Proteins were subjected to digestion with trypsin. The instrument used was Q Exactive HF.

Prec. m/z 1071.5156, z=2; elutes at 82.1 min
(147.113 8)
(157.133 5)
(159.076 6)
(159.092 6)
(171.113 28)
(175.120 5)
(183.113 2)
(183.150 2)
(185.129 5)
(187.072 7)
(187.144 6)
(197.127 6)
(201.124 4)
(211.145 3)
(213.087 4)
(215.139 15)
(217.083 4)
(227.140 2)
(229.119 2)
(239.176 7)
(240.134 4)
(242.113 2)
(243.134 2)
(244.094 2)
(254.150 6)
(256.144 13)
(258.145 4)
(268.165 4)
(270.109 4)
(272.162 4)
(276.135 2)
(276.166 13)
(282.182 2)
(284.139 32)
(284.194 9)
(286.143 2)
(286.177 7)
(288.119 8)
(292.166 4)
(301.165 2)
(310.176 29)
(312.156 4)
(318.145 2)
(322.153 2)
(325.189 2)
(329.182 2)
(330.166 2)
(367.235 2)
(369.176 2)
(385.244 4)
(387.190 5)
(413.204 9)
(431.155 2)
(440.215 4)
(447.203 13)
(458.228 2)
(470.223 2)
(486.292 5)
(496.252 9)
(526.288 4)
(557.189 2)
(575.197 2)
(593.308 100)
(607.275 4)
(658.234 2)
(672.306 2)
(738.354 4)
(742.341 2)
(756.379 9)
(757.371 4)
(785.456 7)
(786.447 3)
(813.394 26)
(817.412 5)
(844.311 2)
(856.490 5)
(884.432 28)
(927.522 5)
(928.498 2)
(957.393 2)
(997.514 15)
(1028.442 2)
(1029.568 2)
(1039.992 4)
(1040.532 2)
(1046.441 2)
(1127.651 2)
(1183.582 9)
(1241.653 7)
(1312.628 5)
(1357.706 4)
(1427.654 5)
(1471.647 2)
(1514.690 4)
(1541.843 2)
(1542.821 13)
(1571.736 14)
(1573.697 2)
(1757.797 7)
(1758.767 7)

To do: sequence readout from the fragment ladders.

Precursor neutral mass is 2141.017 Da (m/z 1071.5156, charge state 2+).

y ions read from the C-terminal end; the starting point is water plus a proton (19.018):
y1 147.113: +128.095 = K
y2 310.176: +163.063 = Y
y3 496.252: +186.076 = W
y4 593.308: +97.056 = P
y5 756.379: +163.071 = Y
y6 813.394: +57.015 = G
y7 884.432: +71.038 = A
y8 997.514: +113.082 = L/I
y9 1183.582: +186.068 = W
y10 1312.628: +129.046 = E
y11 1427.654: +115.026 = D
y12 1514.690: +87.036 = S
How far from the last y ion to MH+? 627.33 = an open gap

Reading from the N-terminal end, the b series starts at a proton (1.007):
b2 171.113: +170.106 = a gap, perhaps A + V, or G + L/I
b3 284.194: +113.081 = L/I
b4 385.244: +101.050 = T

Joining the ladders at b 385.244 and y 1514.690: 243.10 = a gap, perhaps D + Q, or E + N, or G + W

Reading, N- to C-terminus: (170.106 Da)LT(243.10 Da)SDEWLAGYPWYK (unresolved stretches are given as masses). Read L as L or I.

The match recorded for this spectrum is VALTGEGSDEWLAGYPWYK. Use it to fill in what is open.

VA weighs 170.106, for the gap of 170.106.
GEG weighs 243.086, for the gap of 243.10.
Whole peptide: calculated 2141.011 Da, measured 2141.017.

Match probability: 99%
Peak assignments:
y_4	593.308
int. PW	284.139
y_2	310.176
y_7	884.432
b_2	171.113
y_6	813.394
int. LT	215.139
y_8	997.514
y_13	1571.736
int. PW-28	256.144
int. YPW	447.203
y_5	756.379
b_3	284.194
y_3	496.252
y_9	1183.582
int. TGE	288.119
y_1	147.113
y_15	1757.797
int. ALT	286.177
int. GE	187.072
int. LT-18	197.127
int. LT-28	187.144
int. TG	159.076
Imm-W	159.092
int. LTG-18	254.150
y_11	1427.654
int. AL	185.129
y_10	1312.628
int. AL-28	157.133
y_2-18	292.166
b_4	385.244
int. TGE-18	270.109
int. LTG	272.162
y_12	1514.690
int. ALT-18	268.165
b_4-18	367.235
int. GYP	318.145
int. GEG	244.094
int. DEW	431.155